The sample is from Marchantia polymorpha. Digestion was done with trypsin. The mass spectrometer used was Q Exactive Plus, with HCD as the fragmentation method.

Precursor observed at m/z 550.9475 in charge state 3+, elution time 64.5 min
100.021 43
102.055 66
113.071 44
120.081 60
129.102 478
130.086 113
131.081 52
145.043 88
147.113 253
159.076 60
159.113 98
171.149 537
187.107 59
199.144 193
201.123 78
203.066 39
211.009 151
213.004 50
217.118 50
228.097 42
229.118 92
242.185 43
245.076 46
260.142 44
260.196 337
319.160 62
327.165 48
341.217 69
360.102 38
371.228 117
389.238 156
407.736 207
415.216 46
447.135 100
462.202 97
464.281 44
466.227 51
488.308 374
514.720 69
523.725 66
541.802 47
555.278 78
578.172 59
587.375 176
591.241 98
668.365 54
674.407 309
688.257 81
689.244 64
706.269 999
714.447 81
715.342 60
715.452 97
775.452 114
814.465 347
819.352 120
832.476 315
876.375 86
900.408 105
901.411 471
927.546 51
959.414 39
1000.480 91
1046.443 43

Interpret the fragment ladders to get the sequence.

Precursor neutral mass is 1649.821 Da (m/z 550.9475, charge state 3+).

We read the y series from the C-terminus, starting from water plus a proton (19.018):
y1 147.113: +128.095 = K
y2 260.196: +113.083 = L/I
y3 389.238: +129.042 = E
y4 488.308: +99.070 = V
y5 587.375: +99.067 = V
y6 674.407: +87.032 = S
y7 775.452: +101.045 = T
y8 832.476: +57.024 = G
End of the y ladder to MH+: 818.35 = an unresolved gap

b-ion series, N-terminus onward, starting at 1.007 (a proton):
b2 260.142: +259.135 = a mass that would fit K + M
b4 462.202: +202.060 = a mass that would fit A + M, or D + S
b5 591.241: +129.039 = E
b6 706.269: +115.028 = D
b7 819.352: +113.083 = L/I
b8 876.375: +57.023 = G

Result: {259.135}{202.060}EDLGTSVVELK, incomplete where a mass is shown. Any L could be I.

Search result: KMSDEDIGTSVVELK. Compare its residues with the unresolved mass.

The gap of 259.135 is KM, calculated 259.135.
The gap of 202.060 is SD, calculated 202.059.
Peptide mass: 1649.818 Da (calculated).

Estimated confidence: 99%
Assignments:
b6: 706.269
VV-CO internal: 171.149
y1-H2O: 129.102
y4: 488.308
y8-H2O: 814.465
y2: 260.196
y8: 832.476
y6: 674.407
y1: 147.113
y8-H2O(2+): 407.736
VV internal: 199.144
y5: 587.375
y3: 389.238
b7: 819.352
y3-H2O: 371.228
y7: 775.452
y1-NH3: 130.086
SDED internal: 447.135
b5: 591.241
SV-CO internal: 159.113
b4: 462.202
DI internal: 229.118
b8: 876.375
b6-H2O: 688.257
DI-CO internal: 201.123
b10-H2O(2+): 523.725
Imm-E: 102.055
b6-NH3: 689.244
GT internal: 159.076
SV internal: 187.107
GT-CO internal: 131.081
y9-H2O: 927.546
DE internal: 245.076
SVVE internal: 415.216
y9-H2O(2+): 464.281
b2: 260.142
b10-H2O: 1046.443
y2-H2O: 242.185
SD internal: 203.066
b9-H2O: 959.414
DED internal: 360.102